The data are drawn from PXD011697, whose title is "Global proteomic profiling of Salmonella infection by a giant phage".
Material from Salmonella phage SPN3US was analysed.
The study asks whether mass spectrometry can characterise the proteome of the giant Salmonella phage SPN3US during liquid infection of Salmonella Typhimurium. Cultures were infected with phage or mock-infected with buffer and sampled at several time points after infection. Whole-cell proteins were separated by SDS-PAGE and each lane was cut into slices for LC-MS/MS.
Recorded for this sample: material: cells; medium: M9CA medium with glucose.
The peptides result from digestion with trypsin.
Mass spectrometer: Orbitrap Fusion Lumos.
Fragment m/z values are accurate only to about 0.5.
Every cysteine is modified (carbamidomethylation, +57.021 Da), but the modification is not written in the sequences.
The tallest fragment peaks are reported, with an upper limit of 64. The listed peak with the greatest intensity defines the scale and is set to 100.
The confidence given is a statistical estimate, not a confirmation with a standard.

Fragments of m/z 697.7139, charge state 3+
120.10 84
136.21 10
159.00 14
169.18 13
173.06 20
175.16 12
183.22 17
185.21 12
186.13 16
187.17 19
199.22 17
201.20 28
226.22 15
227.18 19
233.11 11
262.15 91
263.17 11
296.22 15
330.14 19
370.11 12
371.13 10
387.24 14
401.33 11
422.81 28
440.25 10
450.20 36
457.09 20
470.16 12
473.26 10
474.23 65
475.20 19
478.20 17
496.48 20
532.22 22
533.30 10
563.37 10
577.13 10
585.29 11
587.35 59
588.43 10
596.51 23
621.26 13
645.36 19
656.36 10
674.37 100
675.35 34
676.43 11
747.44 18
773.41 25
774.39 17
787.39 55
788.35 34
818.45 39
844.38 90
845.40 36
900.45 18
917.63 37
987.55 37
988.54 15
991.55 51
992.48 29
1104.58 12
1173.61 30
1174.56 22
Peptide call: (pyro)-QSHPVLQAFISLLSLPDSR
Assignment confidence: 99%
Modifications: cyclisation to pyroglutamate on the N-terminus | Theoretical neutral mass: 2090.1160 Da | Measured neutral mass: 2090.120 Da | Order not shown by the fragments: Q1-V5, P16-D17
Fragment ions: [(175.16, "y1 +R"), (262.15, "y2 +S"), (474.23, "y4 +PD"), (587.35, "y5 +L"), (674.37, "y6 +S"), (787.39, "y7 +L"), (900.45, "y8 +L"), (987.55, "y9 +S"), (532.22, "b5"), (645.36, "b6 +L"), (773.41, "b7 +Q"), (387.24, "b7(2+)"), (844.38, "b8 +A"), (422.81, "b8(2+)"), (991.55, "b9 +F"), (496.48, "b9(2+)"), (1104.58, "b10 +I"), (596.51, "b11(2+) +S"), (656.36, "y6-H2O"), (1173.61, "b11-H2O"), (120.10, "imm(F)"), (475.20, "y4 isotope"), (533.30, "b5 isotope"), (588.43, "y5 isotope"), (675.35, "y6 isotope"), (788.35, "y7 isotope"), (845.40, "b8 isotope"), (988.54, "y9 isotope"), (992.48, "b9 isotope"), (1174.56, "b11-H2O isotope")]